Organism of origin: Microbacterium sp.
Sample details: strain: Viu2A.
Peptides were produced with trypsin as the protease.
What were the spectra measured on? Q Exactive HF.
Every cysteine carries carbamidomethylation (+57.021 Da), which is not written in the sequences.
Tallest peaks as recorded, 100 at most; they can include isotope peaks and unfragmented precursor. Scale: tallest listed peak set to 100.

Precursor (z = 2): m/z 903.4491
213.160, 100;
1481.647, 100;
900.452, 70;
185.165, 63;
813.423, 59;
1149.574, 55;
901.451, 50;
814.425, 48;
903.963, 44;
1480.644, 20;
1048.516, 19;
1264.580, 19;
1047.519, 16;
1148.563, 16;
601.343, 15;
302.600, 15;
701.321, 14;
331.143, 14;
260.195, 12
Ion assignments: 601.343: y6, 813.423: y8 +PD, 900.452: y9 +S, 1047.519: y10 +F, 1148.563: y11 +T, 1480.644: y14 +GCD, 213.160: b2 +IV, 185.165: a2, 331.143: int. IGC, 814.425: y8 isotope, 901.451: y9 isotope, 1048.516: y10 isotope
Match: IVIGCDTFSPDINGAAR
Match probability: 90%
Formula: C77H124N22O26S
Calculated monoisotopic mass: 1804.8778 Da
Mass error: +3.2 ppm
Share of listed intensity explained: 66%
Backbone bonds with an ion: 7 of 16
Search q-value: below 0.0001
Measured neutral mass: 1804.884 Da
Residues whose order the peaks leave open: I1-V2, G4-D6, P10-D11, I12-R17